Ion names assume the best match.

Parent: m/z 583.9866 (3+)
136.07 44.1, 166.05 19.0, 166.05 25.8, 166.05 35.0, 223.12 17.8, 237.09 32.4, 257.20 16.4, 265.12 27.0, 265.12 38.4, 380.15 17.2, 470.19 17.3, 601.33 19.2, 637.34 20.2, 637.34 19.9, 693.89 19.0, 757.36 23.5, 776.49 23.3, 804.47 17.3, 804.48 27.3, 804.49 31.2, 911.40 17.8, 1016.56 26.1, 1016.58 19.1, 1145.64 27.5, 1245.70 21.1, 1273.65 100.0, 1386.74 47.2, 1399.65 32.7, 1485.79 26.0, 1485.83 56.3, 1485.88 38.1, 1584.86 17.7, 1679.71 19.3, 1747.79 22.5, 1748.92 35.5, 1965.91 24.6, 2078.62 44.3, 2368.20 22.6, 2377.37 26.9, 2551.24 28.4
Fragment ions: 166.05 y1 +M(+15.99); 265.12 y2 +V; 804.48 b7; 1016.56 b9 +PD; 1273.65 b11 +EQ; 637.34 b11^2+; 1386.74 b12 +I; 693.89 b12^2+; 1485.83 b13 +V; 1584.86 b14 +V; 776.49 a7
Best candidate: IIHRNGIPDEQIVVM(+15.99)
Confidence in the match: 90%
Formula: C76H128N22O23S; Monoisotopic mass: 1748.9243 Da; Mass error: +7.8 ppm; Share of listed intensity explained: 36%; Cleavages seen: 6 of 14; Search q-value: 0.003; Neutral mass: 1748.938 Da; Order not shown by the fragments: I1-I7, P8-D9, E10-Q11

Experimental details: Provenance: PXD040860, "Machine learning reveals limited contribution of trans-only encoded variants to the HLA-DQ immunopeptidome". In terms of species, the sample is from Homo sapiens. Sample conditions: run type: fraction series; material: HLA-homozygous B lymphoblastoid cells; medium: RPMI with 15% fetal bovine serum and sodium pyruvate; extract: HLA-DQ-bound peptides (SPVL3 antibody affinity eluate); fraction: RP-HPLC fraction 21. The peptides were measured without protease digestion. Which instrument? TripleTOF 5600.